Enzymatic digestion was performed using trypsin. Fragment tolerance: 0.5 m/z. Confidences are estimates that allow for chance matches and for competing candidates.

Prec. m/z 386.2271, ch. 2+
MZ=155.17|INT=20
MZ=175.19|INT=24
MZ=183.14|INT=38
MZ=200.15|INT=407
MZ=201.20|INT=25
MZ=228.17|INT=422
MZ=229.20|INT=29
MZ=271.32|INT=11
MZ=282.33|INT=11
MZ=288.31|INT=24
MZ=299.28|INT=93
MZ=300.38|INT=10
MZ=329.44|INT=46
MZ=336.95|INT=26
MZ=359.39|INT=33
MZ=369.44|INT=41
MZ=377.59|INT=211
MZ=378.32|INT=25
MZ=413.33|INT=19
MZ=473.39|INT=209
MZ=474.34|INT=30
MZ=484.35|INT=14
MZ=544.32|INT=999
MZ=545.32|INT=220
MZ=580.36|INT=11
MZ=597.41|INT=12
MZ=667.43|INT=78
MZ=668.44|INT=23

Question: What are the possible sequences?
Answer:
  NLANAIR - 99%

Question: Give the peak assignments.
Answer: y1 at 175.19, a2 at 200.15, b2 at 228.17, y2 at 288.31, b3 at 299.28, y6^2 at 329.44, y3 at 359.39, p-H2O^2 at 377.59, b4 at 413.33, y4 at 473.39, y4 M+1 at 474.34, b5 at 484.35, y5 at 544.32, y5 M+1 at 545.32, b6-NH3 at 580.36, b6 at 597.41

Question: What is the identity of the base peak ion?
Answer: The peak at m/z 544.32 is assigned to y5, which represents the last 5 residues (ANAIR), charge 1+.